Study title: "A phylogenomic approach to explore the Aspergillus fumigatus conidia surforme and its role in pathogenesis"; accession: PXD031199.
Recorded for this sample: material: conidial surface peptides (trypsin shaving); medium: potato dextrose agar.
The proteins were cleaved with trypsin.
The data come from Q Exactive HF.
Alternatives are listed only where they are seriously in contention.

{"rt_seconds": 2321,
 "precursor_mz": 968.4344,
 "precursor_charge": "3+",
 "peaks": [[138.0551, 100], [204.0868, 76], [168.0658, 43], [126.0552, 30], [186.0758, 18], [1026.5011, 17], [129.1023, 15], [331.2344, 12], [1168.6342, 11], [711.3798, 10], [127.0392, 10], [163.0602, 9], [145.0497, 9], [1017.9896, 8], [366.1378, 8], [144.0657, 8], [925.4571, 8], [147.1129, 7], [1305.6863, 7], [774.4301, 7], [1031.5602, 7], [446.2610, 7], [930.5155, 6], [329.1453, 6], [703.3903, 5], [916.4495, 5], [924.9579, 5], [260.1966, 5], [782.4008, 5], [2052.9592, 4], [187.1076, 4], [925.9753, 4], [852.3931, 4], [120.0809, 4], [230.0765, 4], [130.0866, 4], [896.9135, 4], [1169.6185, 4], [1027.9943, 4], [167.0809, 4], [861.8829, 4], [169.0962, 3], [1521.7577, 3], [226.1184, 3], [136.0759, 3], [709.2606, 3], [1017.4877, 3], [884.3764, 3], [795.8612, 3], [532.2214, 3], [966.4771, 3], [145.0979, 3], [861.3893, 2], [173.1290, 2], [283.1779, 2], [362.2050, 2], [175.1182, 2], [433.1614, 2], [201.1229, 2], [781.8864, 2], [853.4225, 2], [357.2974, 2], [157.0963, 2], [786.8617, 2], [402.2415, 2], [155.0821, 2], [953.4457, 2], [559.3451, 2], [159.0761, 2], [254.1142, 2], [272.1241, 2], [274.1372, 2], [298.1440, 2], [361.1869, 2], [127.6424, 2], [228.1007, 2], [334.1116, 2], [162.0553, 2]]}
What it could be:
  DN(+1054.37)VTNHHTGVAGSLDAIK (0.90)
Monoisotopic mass: 2902.2826 Da
Precursor mass error: -0.4 ppm
Bonds covered: 13 of 17
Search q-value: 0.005
Precursor neutral mass: 2902.281 Da
Order taken from the database: D1-N2, T4-N5, G9-V10, G12-S13
Identified fragments: 138.0551 HexNAc fragment; 204.0868 HexNAc; 168.0658 HexNAc-2H2O; 186.0758 HexNAc-H2O; 1026.5011 Y1 2+; 129.1023 y1-H2O; 331.2344 y3; 1168.6342 y12; 366.1378 HexHexNAc; 144.0657 HexNAc fragment; 925.4571 Y0 2+ 13C; 147.1129 y1; 1305.6863 y13; 774.4301 y8; 1031.5602 y11; 446.2610 y4; 930.5155 y10; 329.1453 b3; 703.3903 y7; 924.9579 Y0 2+; 260.1966 y2; 230.0765 b2; 130.0866 y1-NH3; 173.1290 internal VT-CO; 201.1229 internal VT; 157.0963 internal GV; 786.8617 b16-NH3 2+; 559.3451 y5; 159.0761 internal TG